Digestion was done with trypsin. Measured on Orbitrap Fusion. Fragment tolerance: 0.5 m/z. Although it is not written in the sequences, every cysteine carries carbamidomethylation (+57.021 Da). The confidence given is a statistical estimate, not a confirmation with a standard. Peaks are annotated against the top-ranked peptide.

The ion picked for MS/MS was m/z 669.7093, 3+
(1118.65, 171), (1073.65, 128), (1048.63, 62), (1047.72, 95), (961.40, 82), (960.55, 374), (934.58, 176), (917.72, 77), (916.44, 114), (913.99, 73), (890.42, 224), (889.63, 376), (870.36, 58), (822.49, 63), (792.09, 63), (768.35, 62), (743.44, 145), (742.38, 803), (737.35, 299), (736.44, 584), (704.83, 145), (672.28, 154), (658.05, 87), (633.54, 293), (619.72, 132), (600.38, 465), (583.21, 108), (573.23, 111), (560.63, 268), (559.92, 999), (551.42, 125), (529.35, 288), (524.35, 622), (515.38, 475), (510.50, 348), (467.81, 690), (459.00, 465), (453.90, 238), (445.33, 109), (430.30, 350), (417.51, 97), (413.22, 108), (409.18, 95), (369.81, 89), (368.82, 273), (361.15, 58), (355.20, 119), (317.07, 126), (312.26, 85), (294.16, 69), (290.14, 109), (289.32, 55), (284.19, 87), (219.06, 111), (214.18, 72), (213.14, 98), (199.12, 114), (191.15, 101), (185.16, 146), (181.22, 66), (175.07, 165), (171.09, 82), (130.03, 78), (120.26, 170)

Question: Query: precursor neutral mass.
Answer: 2006.106 Da. Working: subtract the proton mass 1.00728 from the m/z, then multiply by 3.

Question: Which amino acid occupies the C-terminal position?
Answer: Arginine, R.

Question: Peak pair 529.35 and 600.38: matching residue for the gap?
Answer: A residue mass of 71.04, that of alanine (A), matches the observed gap of 71.03.

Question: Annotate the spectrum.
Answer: 175.07: y1 | 185.16: a2 | 213.14: b2 | 317.07: y3 | 368.82: b6^2+ | 413.22: y4-17 | 417.51: b7^2+ | 430.30: y4 | 445.33: y9^2+ | 467.81: b8^2+ | 515.38: b9-18^2+ | 524.35: b9^2+ | 529.35: y5 | 559.92: b10^2+ | 600.38: y6 | 633.54: b11^2+ | 704.83: b13^2+ | 736.44: b6 | 737.35: b6 isotope | 742.38: y8 | 743.44: y8 isotope | 889.63: y9 | 916.44: b8-18 | 934.58: b8 | 960.55: y10 | 961.40: y10 isotope | 1073.65: y11 | 1118.65: b10

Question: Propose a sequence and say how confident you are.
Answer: LVDRHDPTLAFAAAVLAAR (prob. 99%)

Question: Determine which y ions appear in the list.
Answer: y1, y3, y4, y5, y6, y8, y9, y10 and y11.

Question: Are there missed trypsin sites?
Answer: Missed after R4; count 1.

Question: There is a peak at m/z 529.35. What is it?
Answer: The ion y5 gives the peak at m/z 529.35; it corresponds to the last 5 residues (VLAAR), charge 1+.

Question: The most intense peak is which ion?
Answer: Peak at m/z 559.92, assigned b10^2+: the first 10 residues (LVDRHDPTLA), charge 2+.